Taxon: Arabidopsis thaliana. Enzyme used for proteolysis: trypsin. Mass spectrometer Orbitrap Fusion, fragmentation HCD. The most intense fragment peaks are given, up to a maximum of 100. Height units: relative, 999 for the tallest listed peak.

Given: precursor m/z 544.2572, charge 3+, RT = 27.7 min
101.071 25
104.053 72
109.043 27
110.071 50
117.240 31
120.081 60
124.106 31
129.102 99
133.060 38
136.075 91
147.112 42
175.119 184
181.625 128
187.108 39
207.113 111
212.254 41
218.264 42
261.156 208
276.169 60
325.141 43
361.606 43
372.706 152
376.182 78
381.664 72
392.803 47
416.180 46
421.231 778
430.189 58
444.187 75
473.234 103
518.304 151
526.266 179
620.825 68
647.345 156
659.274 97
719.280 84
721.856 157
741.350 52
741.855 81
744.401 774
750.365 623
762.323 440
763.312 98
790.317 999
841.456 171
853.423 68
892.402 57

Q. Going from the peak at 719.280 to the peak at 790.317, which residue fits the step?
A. The distance between the peaks is 71.037, which fits the residue mass of alanine (A), 71.037.

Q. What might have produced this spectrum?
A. MGSDRDGAPPENTKR, 99%

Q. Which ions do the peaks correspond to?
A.
790.317,b8
421.231,y7++
744.401,y6
750.365,y14++
762.323,a8
175.119,y1
841.456,y7
721.856,y13++
647.345,y5
372.706,y6++
518.304,y4
473.234,int(ENTK)
719.280,b7
741.855,y14-NH3++
444.187,b9++
104.053,M immonium
620.825,y11++
741.350,y14-H2O++

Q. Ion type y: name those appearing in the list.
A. y1, y4, y5, y6, y7, y11, y13 and y14.

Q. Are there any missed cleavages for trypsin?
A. The count is 2, after R5 and K14.

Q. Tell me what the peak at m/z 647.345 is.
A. Assignment for m/z 647.345: y5, i.e. the last 5 residues (ENTKR), charge 1+.

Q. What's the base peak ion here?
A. The identity of the m/z 790.317 peak is b8: the first 8 residues (MGSDRDGA), charge 1+.